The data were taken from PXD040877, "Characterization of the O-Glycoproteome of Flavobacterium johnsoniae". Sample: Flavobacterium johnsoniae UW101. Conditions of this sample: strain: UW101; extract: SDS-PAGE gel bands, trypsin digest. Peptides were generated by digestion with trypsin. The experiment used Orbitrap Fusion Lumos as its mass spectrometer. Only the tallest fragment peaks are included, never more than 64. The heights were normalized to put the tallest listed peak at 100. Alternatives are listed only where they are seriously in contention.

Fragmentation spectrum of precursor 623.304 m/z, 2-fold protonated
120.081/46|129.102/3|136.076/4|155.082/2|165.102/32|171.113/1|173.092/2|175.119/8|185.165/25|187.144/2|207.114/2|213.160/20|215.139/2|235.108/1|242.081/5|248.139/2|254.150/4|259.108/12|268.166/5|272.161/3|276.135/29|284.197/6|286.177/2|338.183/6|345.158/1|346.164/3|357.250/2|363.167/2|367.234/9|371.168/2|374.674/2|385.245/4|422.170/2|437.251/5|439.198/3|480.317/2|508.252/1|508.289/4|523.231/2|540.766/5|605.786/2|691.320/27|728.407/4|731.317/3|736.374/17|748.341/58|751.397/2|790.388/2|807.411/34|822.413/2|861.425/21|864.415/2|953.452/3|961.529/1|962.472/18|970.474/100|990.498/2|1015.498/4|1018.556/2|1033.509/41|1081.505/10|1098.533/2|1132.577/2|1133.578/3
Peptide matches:
  FQYANNAVYR (confidence 0.99)
Molecular formula: C57H80N16O16 | Calculated monoisotopic mass: 1244.5938 Da | Intensity explained: 47% | Backbone bonds with an ion: 8 of 9 | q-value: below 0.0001 | Taxon: Flavobacterium johnsoniae | Precursor neutral mass: 1244.593 Da
Annotation:
120.081: imm(F)
136.076: imm(Y)
171.113: int AV
175.119: y1
207.114: int YA-CO
235.108: int YA
248.139: a2
259.108: b2-NH3
276.135: b2
338.183: y2
363.167: int QYA
371.168: int ANNA
422.170: b3-NH3
437.251: y3
439.198: b3
508.289: y4
736.374: y6
790.388: y7-NH3
807.411: y7
953.452: y8-NH3
970.474: y8
1081.505: y9-NH3
1098.533: y9
Further peaks fit a co-eluting peptide: IVATLGPAC[Carbamidomethyl]STR [z=2] - b2 213.160, b3 284.197, b4 385.245, y4 523.231, y6 691.320, y7 748.341, y8 861.425, y9 962.472, y10 1033.509, y11 1132.577